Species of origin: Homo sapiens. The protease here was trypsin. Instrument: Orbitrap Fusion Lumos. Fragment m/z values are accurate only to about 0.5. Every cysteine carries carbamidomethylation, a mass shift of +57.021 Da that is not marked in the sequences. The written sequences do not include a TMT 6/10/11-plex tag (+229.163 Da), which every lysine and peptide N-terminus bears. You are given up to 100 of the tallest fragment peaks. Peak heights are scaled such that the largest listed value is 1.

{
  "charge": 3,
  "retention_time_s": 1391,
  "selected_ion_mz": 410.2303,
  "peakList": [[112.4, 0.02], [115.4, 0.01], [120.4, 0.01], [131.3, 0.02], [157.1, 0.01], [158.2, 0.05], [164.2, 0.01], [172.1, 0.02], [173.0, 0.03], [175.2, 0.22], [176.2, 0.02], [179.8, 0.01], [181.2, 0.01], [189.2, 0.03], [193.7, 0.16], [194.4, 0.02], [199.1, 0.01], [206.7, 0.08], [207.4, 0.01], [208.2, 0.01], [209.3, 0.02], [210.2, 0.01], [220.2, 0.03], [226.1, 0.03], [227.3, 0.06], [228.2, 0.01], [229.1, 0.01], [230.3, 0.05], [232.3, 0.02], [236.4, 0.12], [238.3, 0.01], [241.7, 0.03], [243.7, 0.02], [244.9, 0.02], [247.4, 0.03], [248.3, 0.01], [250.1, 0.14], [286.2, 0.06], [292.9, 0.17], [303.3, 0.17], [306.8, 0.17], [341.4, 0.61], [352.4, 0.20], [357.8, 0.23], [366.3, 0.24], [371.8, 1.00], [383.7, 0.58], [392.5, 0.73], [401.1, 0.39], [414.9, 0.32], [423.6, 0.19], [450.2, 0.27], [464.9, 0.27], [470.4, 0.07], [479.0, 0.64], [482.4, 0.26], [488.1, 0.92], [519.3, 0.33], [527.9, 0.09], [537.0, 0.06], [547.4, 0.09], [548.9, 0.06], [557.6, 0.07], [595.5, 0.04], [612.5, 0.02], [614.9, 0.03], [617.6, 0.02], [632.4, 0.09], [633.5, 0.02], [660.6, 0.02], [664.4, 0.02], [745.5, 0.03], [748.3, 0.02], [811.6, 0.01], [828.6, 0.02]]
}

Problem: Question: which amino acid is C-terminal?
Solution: Arginine, symbol R.

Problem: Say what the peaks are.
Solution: y1 +R (175.2) | y2 +Q (303.3) | y3 +F (450.2) | b1++ +R (193.7) | b2++ +L (250.1) | b3 +L (612.5) | b3++ (306.8) | b6++ +S(+79.97)FQ (527.9) | y1-NH3 (158.2) | y2-NH3 (286.2) | y5-H3PO4 (632.4) | y6-H3PO4 (745.5) | b2-NH3 (482.4) | b3-NH3 (595.5) | b4-H3PO4++ (341.4) | b5-H3PO4 (828.6) | b5-H3PO4++ (414.9) | b6-H3PO4++ (479.0) | y5-H3PO4 M+1 (633.5)

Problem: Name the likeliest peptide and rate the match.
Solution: RLLS(+79.97)FQR
Assignment confidence: 95%

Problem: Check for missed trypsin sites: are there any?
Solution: No cut occurred after R1, so the count is 1.

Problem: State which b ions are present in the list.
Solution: b1, b2, b3 and b6.